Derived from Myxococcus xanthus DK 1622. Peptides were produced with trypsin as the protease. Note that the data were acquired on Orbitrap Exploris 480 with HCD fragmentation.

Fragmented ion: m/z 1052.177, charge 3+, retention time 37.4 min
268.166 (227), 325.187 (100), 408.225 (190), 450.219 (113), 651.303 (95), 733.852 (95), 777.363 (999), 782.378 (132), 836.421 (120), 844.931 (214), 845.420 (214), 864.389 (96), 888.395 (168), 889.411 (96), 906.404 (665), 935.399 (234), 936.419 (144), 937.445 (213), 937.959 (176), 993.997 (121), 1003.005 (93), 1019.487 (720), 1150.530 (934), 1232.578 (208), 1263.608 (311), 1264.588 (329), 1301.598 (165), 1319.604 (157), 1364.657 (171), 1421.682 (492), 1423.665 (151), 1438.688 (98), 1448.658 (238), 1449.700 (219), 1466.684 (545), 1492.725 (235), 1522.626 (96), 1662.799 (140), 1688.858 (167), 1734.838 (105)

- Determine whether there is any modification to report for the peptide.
  The answer is no.

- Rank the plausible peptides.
  1. LMDYGFHAPTVSFPVAGTLMIEPTESESK (99%)

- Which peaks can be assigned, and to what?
  * 450.219 = y4
* 777.363 = y7
* 906.404 = y8
* 1019.487 = y9
* 1150.530 = y10
* 1263.608 = y11
* 1364.657 = y12
* 1421.682 = y13
* 1492.725 = y14
* 1688.858 = y16
* 844.931 = y16^2
* 935.399 = b8
* 1232.578 = b11
* 1319.604 = b12
* 1466.684 = b13
* 733.852 = b13^2
* 782.378 = b14^2
* 1662.799 = b15
* 1003.005 = b19^2
* 888.395 = y8-H2O
* 836.421 = y16-NH3^2
* 1301.598 = b12-H2O
* 651.303 = b12-H2O^2
* 1448.658 = b13-H2O
* 937.445 = b18-H2O^2
* 993.997 = b19-H2O^2
* 1438.688 = a13
* 268.166 = int(PVA)
* 325.187 = int(PVAG)